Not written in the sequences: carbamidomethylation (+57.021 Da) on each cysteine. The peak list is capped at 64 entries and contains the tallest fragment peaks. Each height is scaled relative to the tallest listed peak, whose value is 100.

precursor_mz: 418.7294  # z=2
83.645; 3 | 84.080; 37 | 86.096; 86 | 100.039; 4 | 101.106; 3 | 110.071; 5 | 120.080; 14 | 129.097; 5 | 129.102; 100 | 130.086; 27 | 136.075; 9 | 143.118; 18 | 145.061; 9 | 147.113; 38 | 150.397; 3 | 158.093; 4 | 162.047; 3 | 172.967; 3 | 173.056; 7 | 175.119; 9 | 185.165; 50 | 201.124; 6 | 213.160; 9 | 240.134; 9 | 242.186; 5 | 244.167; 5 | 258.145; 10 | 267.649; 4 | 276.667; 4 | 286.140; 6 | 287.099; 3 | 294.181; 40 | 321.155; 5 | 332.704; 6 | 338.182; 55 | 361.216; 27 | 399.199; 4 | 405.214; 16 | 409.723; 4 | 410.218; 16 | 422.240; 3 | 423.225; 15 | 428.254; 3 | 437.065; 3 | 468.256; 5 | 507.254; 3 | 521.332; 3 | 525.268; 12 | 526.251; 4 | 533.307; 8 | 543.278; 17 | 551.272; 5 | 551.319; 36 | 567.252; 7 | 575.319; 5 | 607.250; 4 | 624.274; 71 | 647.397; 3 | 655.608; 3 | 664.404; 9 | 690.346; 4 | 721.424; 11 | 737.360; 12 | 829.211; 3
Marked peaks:
147.113,y1
294.181,y2
423.225,y3
551.319,y4
664.404,y5
332.704,y5++
721.424,y6
361.216,y6++
173.056,b2
286.140,b3
543.278,b5
690.346,b6
129.102,y1-H2O
130.086,y1-NH3
405.214,y3-H2O
533.307,y4-H2O
267.649,y4-NH3++
525.268,b5-H2O
526.251,b5-NH3
145.061,a2
258.145,a3
409.723,parent-H2O++
410.218,parent-NH3++
242.186,internal-IK
428.254,internal-GIKE
84.080,imm K-NH3
86.096,imm L/I
101.106,imm K
120.080,imm F
Top candidate: DGIKEFK (almost certain)
Modifications: none; Precursor error: +0.3 ppm; Bond coverage: 6 of 6; Neutral mass: 835.444 Da; Order taken from the database: none

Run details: Taxon: Prevotella intermedia ATCC 25611 = DSM 20706. Sample details: strain: ATCC 25611. The proteins had been digested by trypsin. Instrument | Orbitrap Fusion Lumos.